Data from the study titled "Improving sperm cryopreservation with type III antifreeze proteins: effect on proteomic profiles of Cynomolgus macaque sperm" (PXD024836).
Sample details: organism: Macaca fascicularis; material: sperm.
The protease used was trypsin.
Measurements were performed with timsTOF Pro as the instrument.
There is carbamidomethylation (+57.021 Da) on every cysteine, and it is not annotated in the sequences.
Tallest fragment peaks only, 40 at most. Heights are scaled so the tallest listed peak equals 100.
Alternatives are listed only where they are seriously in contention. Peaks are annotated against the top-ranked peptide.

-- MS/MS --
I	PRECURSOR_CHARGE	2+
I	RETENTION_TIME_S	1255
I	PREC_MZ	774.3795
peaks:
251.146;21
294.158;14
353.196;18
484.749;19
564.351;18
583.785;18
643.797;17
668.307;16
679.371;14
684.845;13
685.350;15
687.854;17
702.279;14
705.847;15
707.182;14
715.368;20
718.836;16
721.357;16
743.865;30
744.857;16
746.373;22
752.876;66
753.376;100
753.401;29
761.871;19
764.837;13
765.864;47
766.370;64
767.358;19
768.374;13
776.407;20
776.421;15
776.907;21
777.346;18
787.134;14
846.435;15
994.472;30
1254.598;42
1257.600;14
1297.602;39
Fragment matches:
564.351  y4
679.371  y5
1297.602  y10
705.847  y11 2+
251.146  b2
765.864  precursor-NH3 2+
766.370  precursor-NH3 2+ iso1
Suggested sequence: HLTGECK[+43.0058]DLIYR, 0.40
Measured neutral mass: 1546.744 Da